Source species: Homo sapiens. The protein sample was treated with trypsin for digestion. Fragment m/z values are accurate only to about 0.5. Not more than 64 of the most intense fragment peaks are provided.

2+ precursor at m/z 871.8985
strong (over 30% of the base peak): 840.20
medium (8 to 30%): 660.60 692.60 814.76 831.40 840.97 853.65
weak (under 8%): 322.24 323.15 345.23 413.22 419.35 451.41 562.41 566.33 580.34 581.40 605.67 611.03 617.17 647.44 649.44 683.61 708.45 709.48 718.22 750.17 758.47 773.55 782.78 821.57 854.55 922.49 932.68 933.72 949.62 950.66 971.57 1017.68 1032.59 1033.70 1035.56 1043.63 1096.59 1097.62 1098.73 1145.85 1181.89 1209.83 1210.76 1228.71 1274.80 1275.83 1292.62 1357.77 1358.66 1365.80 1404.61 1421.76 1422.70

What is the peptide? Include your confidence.
DEDSSLM[Oxidation]QLKEEFR, 0.99

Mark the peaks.
y2 = 322.24 | y3 = 451.41 | y4 = 580.34 | y4 M+1 = 581.40 | y11-H2O 2+ = 683.61 | y11 2+ = 692.60 | y5 = 708.45 | y5 M+1 = 709.48 | y12 2+ = 750.17 | y13 2+ = 814.76 | y6 = 821.57 | y7 = 949.62 | y7 M+1 = 950.66 | b9 = 1035.56 | y8 = 1096.59 | y8 M+1 = 1097.62 | b11 = 1292.62 | b12 = 1421.76 | b12 M+1 = 1422.70

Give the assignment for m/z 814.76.
m/z 814.76 corresponds to y13 2+, i.e. the last 13 residues (EDSSLMQLKEEFR), charge 2+.

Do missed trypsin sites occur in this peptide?
1, on the C-terminal side of K10.

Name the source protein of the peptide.
Roquin-1 (RC3H1, Q5TC82), residues 261 to 274; it is shared, with other genes numbering 1.